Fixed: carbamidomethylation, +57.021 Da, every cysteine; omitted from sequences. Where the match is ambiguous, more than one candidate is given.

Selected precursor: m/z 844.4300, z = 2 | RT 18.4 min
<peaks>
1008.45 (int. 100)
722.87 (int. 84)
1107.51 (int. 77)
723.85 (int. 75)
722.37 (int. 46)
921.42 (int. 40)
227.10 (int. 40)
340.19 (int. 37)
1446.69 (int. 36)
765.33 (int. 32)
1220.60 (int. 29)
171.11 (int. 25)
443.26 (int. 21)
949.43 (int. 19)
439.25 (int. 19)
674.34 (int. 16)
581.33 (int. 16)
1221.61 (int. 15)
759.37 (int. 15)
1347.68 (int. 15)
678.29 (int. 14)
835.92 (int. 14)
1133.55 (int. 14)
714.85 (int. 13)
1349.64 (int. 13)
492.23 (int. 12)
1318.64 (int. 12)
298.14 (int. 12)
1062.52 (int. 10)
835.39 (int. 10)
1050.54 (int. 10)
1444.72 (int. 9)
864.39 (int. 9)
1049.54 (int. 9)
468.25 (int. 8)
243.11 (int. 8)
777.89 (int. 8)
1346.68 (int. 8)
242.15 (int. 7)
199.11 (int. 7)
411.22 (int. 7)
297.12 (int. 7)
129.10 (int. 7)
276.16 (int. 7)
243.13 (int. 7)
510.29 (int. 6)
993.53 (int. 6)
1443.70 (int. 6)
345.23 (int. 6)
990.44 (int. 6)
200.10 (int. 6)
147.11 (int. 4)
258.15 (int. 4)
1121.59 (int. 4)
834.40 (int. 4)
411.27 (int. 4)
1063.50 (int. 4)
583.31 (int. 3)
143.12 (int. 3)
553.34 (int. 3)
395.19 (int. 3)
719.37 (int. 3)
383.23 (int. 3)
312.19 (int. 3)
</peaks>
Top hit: VAAPEIVSGVSGESEQ[Deamidated]K (high)
Modifications: deamidation on Q16 | Precursor error: +8.4 ppm | Intensity explained: 64% | Species: Homo sapiens
Ions assigned: 1008.45: y10 | 1107.51: y11 | 723.85: y14++ | 921.42: y9 | 227.10: internal PE | 340.19: internal PEI | 1446.69: y14 | 765.33: y7 | 1220.60: y12 | 171.11: b2 | 439.25: internal PEIV | 581.33: b6 | 759.37: y15++ | 678.29: y6 | 835.92: parent-NH3++ | 714.85: y14-H2O++ | 1349.64: y13 | 492.23: y4 | 298.14: internal APE | 864.39: y8 | 468.25: b5 | 242.15: b3 | 199.11: internal PE-CO | 129.10: y1-H2O | 276.16: y2 | 243.13: internal EI | 990.44: y10-H2O | 147.11: y1 | 258.15: y2-H2O | 583.31: internal PEIVSG | 143.12: a2 | 553.34: a6

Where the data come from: Taxonomy: Homo sapiens. Experimental condition: run type: fraction series; strain: HEK293; material: cells; fraction: 06. The peptides result from digestion with trypsin. Ion dissociation was performed by HCD.